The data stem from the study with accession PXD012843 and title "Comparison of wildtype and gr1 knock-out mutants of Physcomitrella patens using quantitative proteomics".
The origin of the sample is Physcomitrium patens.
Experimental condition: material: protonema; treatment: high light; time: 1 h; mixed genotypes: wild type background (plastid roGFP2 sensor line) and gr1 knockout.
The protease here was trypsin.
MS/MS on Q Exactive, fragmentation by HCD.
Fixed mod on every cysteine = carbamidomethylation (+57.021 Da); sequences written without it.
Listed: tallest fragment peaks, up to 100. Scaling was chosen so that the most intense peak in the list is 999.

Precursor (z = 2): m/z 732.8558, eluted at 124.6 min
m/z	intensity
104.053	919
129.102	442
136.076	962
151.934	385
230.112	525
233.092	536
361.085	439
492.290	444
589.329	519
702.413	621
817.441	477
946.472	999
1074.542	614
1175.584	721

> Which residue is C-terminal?
Arginine (R).

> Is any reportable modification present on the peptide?
The answer is no.

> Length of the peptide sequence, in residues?
13 residues in total.

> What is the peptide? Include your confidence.
ASMTQEDLAELTR
Confidence in the match: firm, 99%

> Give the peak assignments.
* 589.329 = y5
* 702.413 = y6
* 817.441 = y7
* 946.472 = y8
* 1074.542 = y9
* 1175.584 = y10
* 230.112 = int TQ
* 104.053 = M immonium

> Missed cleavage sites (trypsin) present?
Count: 0.

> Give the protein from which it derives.
Peptidase M16C associated domain-containing protein (LOC112282483, A0A2K1KI97), residues 591 to 603.

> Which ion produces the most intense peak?
m/z 946.472 = y8; the last 8 residues (EDLAELTR), charge 1+.

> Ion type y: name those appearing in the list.
y5, y6, y7, y8, y9 and y10.